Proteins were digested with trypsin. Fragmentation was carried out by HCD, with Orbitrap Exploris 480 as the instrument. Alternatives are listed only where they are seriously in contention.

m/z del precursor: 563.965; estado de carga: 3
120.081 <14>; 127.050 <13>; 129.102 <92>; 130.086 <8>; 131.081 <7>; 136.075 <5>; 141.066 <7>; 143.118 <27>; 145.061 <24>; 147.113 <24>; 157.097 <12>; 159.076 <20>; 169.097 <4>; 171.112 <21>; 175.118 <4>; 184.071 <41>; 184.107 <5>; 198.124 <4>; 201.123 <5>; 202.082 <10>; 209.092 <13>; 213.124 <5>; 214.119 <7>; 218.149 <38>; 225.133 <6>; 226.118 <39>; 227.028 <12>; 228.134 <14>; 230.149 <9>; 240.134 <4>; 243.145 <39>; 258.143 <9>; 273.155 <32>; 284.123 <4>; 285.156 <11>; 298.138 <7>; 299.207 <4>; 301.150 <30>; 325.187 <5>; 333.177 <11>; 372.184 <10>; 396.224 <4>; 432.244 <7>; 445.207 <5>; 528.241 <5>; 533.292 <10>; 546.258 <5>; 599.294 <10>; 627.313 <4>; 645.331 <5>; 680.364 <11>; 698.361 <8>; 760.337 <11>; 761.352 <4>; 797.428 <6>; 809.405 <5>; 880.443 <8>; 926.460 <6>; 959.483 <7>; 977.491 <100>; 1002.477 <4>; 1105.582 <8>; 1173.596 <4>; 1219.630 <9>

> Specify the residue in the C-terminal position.
Lysine (K)

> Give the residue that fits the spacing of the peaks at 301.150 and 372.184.
The spacing of 71.034 matches alanine (A), whose residue mass is 71.037.

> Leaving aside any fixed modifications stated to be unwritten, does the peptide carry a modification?
Yes. The peptide carries the following: carbamylation on the N-terminus.

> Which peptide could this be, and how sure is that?
[Carbamyl]-TGVAVNKPAEFTVDAK (fairly confident)

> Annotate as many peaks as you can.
[(147.11, "y1"), (218.15, "y2"), (333.18, "y3"), (432.24, "y4"), (533.29, "y5"), (680.36, "y6"), (809.41, "y7"), (880.44, "y8"), (977.49, "y9"), (1105.58, "y10"), (1219.63, "y11"), (145.06, "b1"), (202.08, "b2"), (301.15, "b3"), (372.18, "b4"), (129.10, "y1-H2O"), (130.09, "y1-NH3"), (201.12, "y2-NH3"), (258.14, "y5-H2O++"), (959.48, "y9-H2O"), (184.07, "b2-H2O"), (273.16, "a3"), (143.12, "int VA-CO"), (157.10, "int GV"), (169.10, "int PA"), (171.11, "int VA"), (214.12, "int VN"), (228.13, "int GVA"), (243.15, "int NK"), (285.16, "int AVN"), (298.14, "int PAE"), (445.21, "int PAEF"), (546.26, "int PAEFT"), (120.08, "imm F")]

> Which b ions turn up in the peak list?
b1, b2, b3 and b4.

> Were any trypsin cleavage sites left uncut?
None present.

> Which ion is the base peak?
At m/z 977.491: y9, corresponding to the last 9 residues (PAEFTVDAK), charge 1+.